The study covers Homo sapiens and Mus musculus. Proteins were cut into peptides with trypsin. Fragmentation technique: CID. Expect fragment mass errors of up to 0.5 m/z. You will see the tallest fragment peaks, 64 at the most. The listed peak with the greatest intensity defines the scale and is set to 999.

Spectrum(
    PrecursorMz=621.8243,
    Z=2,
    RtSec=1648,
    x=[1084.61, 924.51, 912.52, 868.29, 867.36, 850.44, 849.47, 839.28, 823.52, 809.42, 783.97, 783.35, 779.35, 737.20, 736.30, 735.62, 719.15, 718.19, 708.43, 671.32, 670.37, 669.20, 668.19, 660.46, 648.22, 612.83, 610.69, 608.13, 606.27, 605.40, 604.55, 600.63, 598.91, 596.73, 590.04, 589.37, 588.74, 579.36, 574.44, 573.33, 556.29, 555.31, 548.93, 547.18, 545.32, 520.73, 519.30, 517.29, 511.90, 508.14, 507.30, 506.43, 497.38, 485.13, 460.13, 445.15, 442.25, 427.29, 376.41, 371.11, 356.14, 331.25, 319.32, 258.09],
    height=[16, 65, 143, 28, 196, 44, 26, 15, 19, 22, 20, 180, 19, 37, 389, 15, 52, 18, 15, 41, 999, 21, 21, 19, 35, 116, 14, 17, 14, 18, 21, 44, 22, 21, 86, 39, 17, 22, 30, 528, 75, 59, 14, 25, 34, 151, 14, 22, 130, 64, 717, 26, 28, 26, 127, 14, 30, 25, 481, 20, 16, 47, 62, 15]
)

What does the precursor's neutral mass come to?
Multiplying (m/z − 1.00728) by 2 gives a neutral mass of 1241.634 Da.

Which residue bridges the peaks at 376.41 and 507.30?
Delta = 130.89; match: methionine (M) (residue mass 131.04).

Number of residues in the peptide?
Number of residues: 8.

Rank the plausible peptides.
MAQELYMK(tmt)
Estimated probability: 99%

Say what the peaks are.
ion	m/z
y1	376.41
y2	507.30
y3	670.37
y4	783.35
y5	912.52
y6(2+)	520.73
b3	331.25
b4	460.13
b5	573.33
b6	736.30
b7	867.36
y6-18(2+)	511.90
b4-18	442.25
b5-18	555.31
b7-18	849.47
b7-17	850.44
a5	545.32
precursor-18(2+)	612.83
y2+i	508.14
b5+i	574.44
y3+i	671.32
b6+i	737.20
b7+i	868.29

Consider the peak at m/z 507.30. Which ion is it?
At m/z 507.30 the ion is y2, which denotes the last 2 residues (MK), charge 1+.

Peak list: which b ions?
b3, b4, b5, b6 and b7.

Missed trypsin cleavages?
The peptide contains none.

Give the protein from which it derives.
Eukaryotic translation initiation factor 3 subunit B (Eif3b, Q8JZQ9, Mus musculus), residues 752 to 759.